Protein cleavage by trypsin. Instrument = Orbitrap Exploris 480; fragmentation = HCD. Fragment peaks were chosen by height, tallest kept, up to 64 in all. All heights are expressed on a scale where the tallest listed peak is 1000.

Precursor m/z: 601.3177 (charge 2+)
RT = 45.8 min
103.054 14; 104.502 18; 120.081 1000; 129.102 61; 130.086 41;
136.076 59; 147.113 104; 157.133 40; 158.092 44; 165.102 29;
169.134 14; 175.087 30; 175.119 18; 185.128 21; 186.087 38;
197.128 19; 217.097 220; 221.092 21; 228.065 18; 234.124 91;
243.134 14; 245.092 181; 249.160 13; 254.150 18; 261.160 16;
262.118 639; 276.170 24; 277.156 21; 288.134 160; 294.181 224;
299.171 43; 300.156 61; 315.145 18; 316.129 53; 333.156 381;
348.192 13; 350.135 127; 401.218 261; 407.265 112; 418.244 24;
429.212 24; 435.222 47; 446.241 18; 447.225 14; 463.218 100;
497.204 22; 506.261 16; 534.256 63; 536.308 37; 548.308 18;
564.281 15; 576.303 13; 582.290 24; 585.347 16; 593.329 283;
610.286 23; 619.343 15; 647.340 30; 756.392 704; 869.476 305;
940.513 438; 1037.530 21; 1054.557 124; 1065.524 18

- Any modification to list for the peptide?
  No.

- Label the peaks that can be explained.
  y1 147.113, y2 294.181, y3 407.265, y4 536.308, y5 593.329, y6 756.392, y7 869.476, y8 940.513, y9 1054.557, b2 262.118, b3 333.156, b4 446.241, y1-H2O 129.102, y1-NH3 130.086, y2-H2O 276.170, y2-NH3 277.156, y5-NH3 576.303, y9-NH3 1037.530, b2-NH3 245.092, b3-H2O 315.145, b3-NH3 316.129, b4-NH3 429.212, a2 234.124, a4 418.244, internal AL-CO 157.133, internal NA-CO 158.092, internal AL 185.128, internal NA 186.087, internal YG 221.092, internal EI 243.134, internal IF 261.160, internal NAL 299.171, internal GEI 300.156, internal ALY 348.192, internal YGE 350.135, internal GEIF 447.225, internal LYGE 463.218, immonium F 120.081, immonium Y 136.076

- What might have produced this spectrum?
  FNALYGEIFK
Certainty: 99%

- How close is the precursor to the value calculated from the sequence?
  We calculate m/z 601.3162, so the error is +2.4 ppm.